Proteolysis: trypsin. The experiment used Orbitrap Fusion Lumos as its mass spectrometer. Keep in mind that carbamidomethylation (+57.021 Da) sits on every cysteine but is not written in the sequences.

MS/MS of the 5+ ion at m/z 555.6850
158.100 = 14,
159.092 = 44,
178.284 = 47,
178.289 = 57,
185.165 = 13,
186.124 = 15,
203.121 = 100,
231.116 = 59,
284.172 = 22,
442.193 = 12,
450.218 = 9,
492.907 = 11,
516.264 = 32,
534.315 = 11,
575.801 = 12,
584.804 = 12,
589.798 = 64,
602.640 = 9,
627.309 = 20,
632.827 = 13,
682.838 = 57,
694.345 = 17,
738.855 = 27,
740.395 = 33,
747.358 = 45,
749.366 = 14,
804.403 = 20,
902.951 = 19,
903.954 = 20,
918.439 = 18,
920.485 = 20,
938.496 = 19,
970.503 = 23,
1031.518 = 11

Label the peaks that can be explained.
{"y2 +HK": 284.172, "y4 +HI": 534.315, "y5 +C": 694.345, "y7 +SH": 918.439, "y8 +L": 1031.518, "y8 2+": 516.264, "y9 2+ +F": 589.798, "y10 2+ +W": 682.838, "y11 2+ +E": 747.358, "y14 2+ +PTL": 902.951, "y18 3+": 749.366, "b2 +MV": 231.116, "b9": 970.503, "b11 2+ +PT": 584.804, "b11-H2O 2+": 575.801, "a2": 203.121, "GK internal": 186.124, "PQTD internal": 442.193, "Imm-W": 159.092}

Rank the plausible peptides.
MVLGKPQTDPTLEWFLSHCHIHK
Confidence: 0.99

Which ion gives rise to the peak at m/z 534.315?
The signal at m/z 534.315 is annotated y4: the last 4 residues (HIHK), charge 1+.

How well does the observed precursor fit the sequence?
From the calculated m/z, 555.6839, an error of +1.9 ppm follows.

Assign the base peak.
m/z 203.121 represents a2, namely the first 2 residues (MV), charge 1+, minus CO.